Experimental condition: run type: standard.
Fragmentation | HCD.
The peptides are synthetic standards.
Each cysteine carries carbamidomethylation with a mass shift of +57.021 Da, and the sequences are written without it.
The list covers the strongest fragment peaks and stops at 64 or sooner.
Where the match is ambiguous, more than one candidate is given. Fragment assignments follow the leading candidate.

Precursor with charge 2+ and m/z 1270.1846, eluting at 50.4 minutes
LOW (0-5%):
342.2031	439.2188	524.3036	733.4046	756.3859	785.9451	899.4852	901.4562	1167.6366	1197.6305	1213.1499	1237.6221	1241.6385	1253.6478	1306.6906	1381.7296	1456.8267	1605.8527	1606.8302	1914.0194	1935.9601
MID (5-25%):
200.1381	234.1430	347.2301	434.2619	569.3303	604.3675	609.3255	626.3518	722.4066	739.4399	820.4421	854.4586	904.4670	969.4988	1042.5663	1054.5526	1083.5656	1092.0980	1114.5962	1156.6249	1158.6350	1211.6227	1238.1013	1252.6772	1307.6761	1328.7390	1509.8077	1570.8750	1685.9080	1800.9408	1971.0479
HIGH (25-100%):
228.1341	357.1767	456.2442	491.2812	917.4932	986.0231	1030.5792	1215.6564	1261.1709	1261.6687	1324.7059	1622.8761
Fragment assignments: y2 +SK (234.1430) | y3 +L (347.2301) | y4 +S (434.2619) | y5 +G (491.2812) | y6 +L (604.3675) | y7 +E (733.4046) | y8 +S (820.4421) | y9 +P (917.4932) | y10 +L (1030.5792) | y11 +Q (1158.6350) | y12 +G (1215.6564) | y13 +I (1328.7390) | y14 +K (1456.8267) | y15 +N (1570.8750) | y15^2 (785.9451) | y16 +D (1685.9080) | y17 +D (1800.9408) | y18 +L (1914.0194) | y19 +G (1971.0479) | y19^2 (986.0231) | y20^2 +L (1042.5663) | y21^2 +V (1092.0980) | y22^2 +E (1156.6249) | y23^2 +L (1213.1499) | b2 +NL (228.1341) | b3 +E (357.1767) | b4 +V (456.2442) | b5 +L (569.3303) | b6 +G (626.3518) | b7 +L (739.4399) | b8 +D (854.4586) | b9 +D (969.4988) | b11 +NK (1211.6227) | b12 +I (1324.7059) | b13 +G (1381.7296) | b14 +Q (1509.8077) | b15 +L (1622.8761) | y9-H2O (899.4852) | b4-NH3 (439.2188) | b6-NH3 (609.3255) | b7-NH3 (722.4066) | b12-H2O (1306.6906) | b12-NH3 (1307.6761) | b15-NH3 (1605.8527) | a2 (200.1381) | p-H2O^2 (1261.1709) | p-NH3^2 (1261.6687) | int. LEV (342.2031)
Proposed peptide: NLEVLGLDDNKIGQLPSELGSLSK - 99%
Modified residues: none
Monoisotopic mass: 2538.3541 Da
Precursor mass error: +0.2 ppm
Intensity explained: 89%
Bond coverage: 22 of 23
Measured neutral mass: 2538.355 Da
Order not fixed by the main ion series: S23-K24